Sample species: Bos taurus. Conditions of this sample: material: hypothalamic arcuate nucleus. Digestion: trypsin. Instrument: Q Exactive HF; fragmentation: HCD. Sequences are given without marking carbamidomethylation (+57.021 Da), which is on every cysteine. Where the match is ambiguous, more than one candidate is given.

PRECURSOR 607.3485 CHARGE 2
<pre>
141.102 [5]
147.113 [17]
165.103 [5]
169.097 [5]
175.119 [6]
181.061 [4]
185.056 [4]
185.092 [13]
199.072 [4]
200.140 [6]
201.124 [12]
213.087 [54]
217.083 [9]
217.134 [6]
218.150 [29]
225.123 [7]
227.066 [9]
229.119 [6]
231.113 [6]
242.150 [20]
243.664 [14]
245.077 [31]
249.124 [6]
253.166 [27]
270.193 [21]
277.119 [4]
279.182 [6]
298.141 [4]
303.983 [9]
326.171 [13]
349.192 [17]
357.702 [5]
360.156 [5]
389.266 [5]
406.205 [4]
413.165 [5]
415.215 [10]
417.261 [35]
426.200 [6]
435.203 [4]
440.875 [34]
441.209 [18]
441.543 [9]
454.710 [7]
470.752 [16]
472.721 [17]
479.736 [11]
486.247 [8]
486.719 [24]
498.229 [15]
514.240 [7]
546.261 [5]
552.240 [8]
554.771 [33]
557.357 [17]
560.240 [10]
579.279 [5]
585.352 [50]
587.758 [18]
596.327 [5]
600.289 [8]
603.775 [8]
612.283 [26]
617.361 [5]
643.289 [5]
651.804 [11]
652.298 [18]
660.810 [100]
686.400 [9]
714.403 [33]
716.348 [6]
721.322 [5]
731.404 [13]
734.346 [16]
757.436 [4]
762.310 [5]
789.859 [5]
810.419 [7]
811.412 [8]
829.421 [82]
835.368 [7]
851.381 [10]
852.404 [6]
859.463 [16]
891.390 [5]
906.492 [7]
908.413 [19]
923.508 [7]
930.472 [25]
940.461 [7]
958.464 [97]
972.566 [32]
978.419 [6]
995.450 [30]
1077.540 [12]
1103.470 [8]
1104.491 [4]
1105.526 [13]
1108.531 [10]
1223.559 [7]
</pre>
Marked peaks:
175.12 y1 +R
617.36 y5
731.40 y6 +N
859.46 y7 +Q
242.15 b2 +LQ
225.12 b2-NH3
Leading candidate: LQLQNLESLR (90%)
Mods: none; Calculated monoisotopic mass: 1212.6826 Da; Backbone bonds with an ion: 5 of 9; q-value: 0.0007; Protein: SRC kinase signaling inhibitor 1 (SRCIN1, F1N6S8); Position in protein: 743-752; Taxon: Bos taurus; Measured neutral mass: 1212.682 Da
Another precursor seems to contribute: LRFPAEDEFPDLSGHNNHMAK, charge 4, m/z 607.04; its peaks: y1 147.11, y2 218.15, b2 270.19, y3 349.19, b3 417.26, y4 486.25, b5 585.35, y5 600.29, b7 829.42, y8 908.41, b8 958.46, y9 995.45, b9 1105.53, y10 1108.53, y11 1223.56